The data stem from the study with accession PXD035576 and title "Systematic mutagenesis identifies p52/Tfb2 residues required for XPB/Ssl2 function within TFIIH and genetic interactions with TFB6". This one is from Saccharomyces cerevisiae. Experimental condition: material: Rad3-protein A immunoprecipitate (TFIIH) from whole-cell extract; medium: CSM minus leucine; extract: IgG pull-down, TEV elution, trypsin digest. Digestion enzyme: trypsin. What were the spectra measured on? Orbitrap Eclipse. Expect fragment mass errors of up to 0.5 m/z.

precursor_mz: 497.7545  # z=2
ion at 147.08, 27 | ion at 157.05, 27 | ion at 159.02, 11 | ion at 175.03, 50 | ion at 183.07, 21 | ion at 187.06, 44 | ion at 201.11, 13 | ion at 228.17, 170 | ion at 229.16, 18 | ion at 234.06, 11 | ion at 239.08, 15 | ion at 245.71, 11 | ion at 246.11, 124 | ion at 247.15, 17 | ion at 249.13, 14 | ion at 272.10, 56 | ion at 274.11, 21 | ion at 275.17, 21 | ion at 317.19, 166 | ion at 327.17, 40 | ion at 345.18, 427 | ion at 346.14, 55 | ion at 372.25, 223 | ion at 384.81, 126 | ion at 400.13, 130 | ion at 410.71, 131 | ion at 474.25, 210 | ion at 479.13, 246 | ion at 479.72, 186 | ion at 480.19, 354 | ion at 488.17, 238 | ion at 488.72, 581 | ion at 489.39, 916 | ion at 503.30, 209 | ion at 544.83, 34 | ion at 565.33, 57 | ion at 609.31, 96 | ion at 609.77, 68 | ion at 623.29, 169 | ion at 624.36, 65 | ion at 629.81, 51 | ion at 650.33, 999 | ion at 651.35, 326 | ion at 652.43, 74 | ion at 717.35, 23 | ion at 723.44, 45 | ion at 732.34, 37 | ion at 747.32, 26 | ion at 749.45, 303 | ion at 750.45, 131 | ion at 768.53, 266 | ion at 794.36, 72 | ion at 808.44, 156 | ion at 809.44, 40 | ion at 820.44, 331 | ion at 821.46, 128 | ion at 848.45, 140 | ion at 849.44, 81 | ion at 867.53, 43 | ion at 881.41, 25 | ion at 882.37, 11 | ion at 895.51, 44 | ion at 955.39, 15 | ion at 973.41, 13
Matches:
1) SSAVFMPQK, probability 99%
PTMs: none | Theoretical neutral mass: 993.4954 Da | Error: -0.9 ppm | Explained intensity: 56% | Bonds covered: 7 of 8 | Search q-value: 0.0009 | Protein match: Protein SSD1 (SSD1, P24276) | Taxon: Saccharomyces cerevisiae | Neutral mass: 993.494 Da
Fragment matches: 157.05: b2-H2O, 175.03: b2, 228.17: b3-H2O, 246.11: b3, 275.17: y2, 327.17: b4-H2O, 345.18: b4, 372.25: y3, 410.71: y7²⁺, 474.25: b5-H2O, 488.72: p-H2O²⁺, 503.30: y4, 623.29: b6, 624.36: b6 isotope, 650.33: y5, 651.35: y5 isotope, 732.34: y6-NH3, 749.45: y6, 750.45: y6 isotope, 820.44: y7, 821.46: y7 isotope, 848.45: b8, 849.44: b8 isotope